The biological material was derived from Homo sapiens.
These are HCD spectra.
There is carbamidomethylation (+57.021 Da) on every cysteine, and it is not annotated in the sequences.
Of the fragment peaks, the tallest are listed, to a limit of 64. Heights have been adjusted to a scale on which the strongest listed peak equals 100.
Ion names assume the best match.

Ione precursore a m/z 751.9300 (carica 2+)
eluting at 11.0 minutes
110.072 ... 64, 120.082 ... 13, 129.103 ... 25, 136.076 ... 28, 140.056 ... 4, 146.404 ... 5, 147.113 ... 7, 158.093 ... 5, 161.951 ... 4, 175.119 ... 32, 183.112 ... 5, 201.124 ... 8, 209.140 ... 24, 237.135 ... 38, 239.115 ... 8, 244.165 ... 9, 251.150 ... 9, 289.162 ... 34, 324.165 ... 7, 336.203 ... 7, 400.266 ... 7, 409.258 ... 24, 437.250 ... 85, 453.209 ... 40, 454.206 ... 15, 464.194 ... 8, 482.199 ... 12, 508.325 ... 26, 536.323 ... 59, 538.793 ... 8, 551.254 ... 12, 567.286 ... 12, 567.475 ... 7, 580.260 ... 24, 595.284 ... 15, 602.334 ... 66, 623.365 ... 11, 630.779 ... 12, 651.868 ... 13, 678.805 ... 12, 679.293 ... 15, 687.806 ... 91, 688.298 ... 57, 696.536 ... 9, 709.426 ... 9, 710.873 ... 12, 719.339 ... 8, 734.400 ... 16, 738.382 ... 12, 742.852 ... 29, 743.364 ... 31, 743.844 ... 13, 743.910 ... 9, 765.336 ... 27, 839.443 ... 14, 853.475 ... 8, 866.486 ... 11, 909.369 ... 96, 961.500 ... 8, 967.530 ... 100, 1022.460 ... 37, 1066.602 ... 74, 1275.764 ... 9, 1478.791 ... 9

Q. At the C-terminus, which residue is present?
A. Lysine, i.e. K.

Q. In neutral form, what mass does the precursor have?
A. The value is 1501.845 Da, the product of (m/z − 1.00728) and 2.

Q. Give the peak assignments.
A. 110.072 = H immonium | 129.103 = y1-H2O | 147.113 = y1 | 183.112 = b2-H2O | 201.124 = b2 | 244.165 = y2 | 324.165 = int SVH | 336.203 = int VHV | 400.266 = y3 | 409.258 = a4 | 437.250 = b4 | 453.209 = int HVTD | 508.325 = a5 | 536.323 = b5 | 602.334 = y10²⁺ | 651.868 = y11²⁺ | 866.486 = y7 | 967.530 = y8 | 1066.602 = y9

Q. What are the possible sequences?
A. LSVHVTDLTHRPK (0.99)

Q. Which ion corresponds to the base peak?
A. The ion observed at m/z 967.530 is y8. It represents the last 8 residues (TDLTHRPK), charge 1+.

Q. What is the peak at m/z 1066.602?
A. The peak at m/z 1066.602 is the ion y9, which here means the last 9 residues (VTDLTHRPK), charge 1+.

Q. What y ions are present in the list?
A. y1, y2, y3, y7, y8, y9, y10 and y11.